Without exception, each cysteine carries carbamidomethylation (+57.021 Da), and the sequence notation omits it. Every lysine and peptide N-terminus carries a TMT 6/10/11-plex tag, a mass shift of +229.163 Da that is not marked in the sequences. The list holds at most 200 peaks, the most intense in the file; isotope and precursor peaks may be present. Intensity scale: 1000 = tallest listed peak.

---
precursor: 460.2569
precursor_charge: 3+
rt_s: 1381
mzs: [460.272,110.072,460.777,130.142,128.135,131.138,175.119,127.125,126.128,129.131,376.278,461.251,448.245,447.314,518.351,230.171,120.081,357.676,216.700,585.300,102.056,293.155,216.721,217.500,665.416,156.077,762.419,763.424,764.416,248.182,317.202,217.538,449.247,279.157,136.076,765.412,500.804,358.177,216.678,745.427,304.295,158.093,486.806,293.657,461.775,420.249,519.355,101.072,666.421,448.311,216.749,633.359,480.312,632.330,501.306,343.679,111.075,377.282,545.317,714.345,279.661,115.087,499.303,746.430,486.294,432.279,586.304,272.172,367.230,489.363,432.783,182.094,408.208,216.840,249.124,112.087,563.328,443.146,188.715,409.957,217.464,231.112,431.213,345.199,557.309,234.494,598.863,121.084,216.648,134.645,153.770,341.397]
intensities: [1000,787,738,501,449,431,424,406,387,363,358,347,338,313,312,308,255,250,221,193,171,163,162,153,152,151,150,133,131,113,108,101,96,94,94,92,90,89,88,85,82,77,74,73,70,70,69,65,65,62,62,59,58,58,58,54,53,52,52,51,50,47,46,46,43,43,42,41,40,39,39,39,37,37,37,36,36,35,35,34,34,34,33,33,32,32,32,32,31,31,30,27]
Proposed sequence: SMHEFAAK
Match confidence: 99%
Mods: only the fixed ones
Molecular formula: C56[13C]8H101N13[15N]2O16S
Error: +0.6 ppm
Explained intensity: 53%
Bonds covered: 7 of 7
From protein: Phospholipid hydroperoxide glutathione peroxidase (Gpx4, P36970)
Protein positions: 40-47
Organism: Rattus norvegicus
Marked peaks:
ion	m/z
y1	376.278
y2	447.314
y3	518.351
y4	665.416
b1	317.202
b2	448.245
b3	585.300
b3^2+	293.155
b4	714.345
b4^2+	357.676
b5^2+	431.213
a2	420.249
a3	557.309
imm(E)	102.056
imm(H)	110.072
imm(F)	120.081
whole tag	230.171
tag reporter	126.128
tag reporter	127.125
tag reporter	128.135
tag reporter	129.131
tag reporter	130.142
tag reporter	131.138
imm(H) isotope	111.075
imm(F) isotope	121.084
b3^2+ isotope	293.657
b4^2+ isotope	358.177
y1 isotope	377.282
b2 isotope	449.247
y3 isotope	519.355
b3 isotope	586.304
y4 isotope	666.421

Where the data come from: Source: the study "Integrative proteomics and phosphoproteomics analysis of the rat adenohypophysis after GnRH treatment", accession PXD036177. The sample analysed here came from Rattus norvegicus. Cleaved with trypsin. Fragmentation was carried out by HCD, with Q Exactive HF as the instrument.